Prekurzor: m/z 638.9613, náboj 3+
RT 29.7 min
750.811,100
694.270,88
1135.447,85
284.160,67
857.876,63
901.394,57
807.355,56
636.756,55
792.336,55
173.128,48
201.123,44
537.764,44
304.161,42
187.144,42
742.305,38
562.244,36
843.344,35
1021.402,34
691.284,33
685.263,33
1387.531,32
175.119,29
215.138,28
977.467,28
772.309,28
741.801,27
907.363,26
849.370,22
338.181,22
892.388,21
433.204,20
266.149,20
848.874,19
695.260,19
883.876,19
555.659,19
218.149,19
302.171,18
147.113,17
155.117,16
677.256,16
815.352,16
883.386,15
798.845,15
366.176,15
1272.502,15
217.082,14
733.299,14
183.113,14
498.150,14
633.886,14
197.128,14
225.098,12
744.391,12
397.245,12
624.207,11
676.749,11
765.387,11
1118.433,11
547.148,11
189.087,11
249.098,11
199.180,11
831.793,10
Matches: {"LSTLLN[Deamidated]HNNDTEEEER": 0.99}
Modifications: deamidation on N6; Formula: C77H123N23O34; Calculated monoisotopic mass: 1913.8603 Da; Precursor error: +0.9 ppm; Protein's organism: Homo sapiens; Stretches of unproven order: none
Marked peaks:
y12++	750.81
y11++	694.27
y9	1135.45
b3-H2O	284.16
y14++	857.88
y15++	901.39
y13++	807.36
y10++	636.76
y6	792.34
a2	173.13
b2	201.12
y2	304.16
internal TL-CO	187.14
y12-NH3++	742.31
y4	562.24
y8	1021.40
y5	691.28
y11-H2O++	685.26
y11	1387.53
y1	175.12
internal TL	215.14
y12-H2O++	741.80
y7	907.36
y14-NH3++	849.37
y15-H2O++	892.39
y3	433.20
y14-H2O++	848.87
b3	302.17
y13-NH3++	798.85
internal LN[Deamidated]H	366.18
y10	1272.50
internal DT	217.08
b2-H2O	183.11
internal TL-H2O	197.13
b4-H2O	397.25
internal ST	189.09

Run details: In terms of species, the sample is from Homo sapiens. Experimental condition: strain: K562; treatment: none (nuclear proteome); extract: nuclear extract, FASP digest; method: label-free, SAX fractionation; fraction: SAX pH 3. The proteins were cleaved with trypsin. The fragmentation method was HCD.